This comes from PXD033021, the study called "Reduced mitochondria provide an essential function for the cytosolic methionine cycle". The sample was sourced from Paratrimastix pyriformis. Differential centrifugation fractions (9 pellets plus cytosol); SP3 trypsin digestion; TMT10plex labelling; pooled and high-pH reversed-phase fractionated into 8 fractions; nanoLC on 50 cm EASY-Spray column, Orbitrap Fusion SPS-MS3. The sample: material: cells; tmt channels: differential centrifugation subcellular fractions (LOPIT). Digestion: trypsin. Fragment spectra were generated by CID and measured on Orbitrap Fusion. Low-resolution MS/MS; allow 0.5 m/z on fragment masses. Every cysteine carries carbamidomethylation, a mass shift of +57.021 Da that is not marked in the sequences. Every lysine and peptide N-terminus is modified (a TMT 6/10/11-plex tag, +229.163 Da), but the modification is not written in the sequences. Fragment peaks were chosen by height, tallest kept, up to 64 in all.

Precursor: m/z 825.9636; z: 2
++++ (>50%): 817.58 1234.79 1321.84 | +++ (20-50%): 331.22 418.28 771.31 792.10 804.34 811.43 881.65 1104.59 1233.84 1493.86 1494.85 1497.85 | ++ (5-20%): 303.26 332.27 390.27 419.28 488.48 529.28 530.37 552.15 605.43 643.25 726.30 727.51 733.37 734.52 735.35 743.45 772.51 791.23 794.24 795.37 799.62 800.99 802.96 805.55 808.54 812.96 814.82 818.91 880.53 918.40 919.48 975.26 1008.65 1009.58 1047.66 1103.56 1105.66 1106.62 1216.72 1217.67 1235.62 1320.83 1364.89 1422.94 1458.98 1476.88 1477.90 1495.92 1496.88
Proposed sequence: TSPQQFGAGIFLR
Certainty: 0.99
Other contenders: none
Modified residues: only the fixed ones | Elemental formula: C73[13C]4H120N19[15N]O20 | Calculated monoisotopic mass: 1649.9092 Da | Error: +2.1 ppm | Explained intensity: 24% | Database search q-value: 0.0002 | Source protein: Carboxylesterase family protein (PAPYR_9605, A0ABQ8U7Z7) | Observed mass: 1649.913 Da | Stretches of unproven order: P3-Q4, G7-A8, F11-L12
Explained peaks: b2 418.28 | y11 1233.84 | b5 771.31 | b1 331.22 | y12 1320.83 | y8 880.53 | a2 390.27 | y7 733.37 | b10 1216.72 | b12 1476.88 | a5 743.45 | b4 643.25 | b6 918.40 | y5 605.43 | b9 1103.56 | y9 1008.65 | b12-H2O 1458.98 | a1 303.26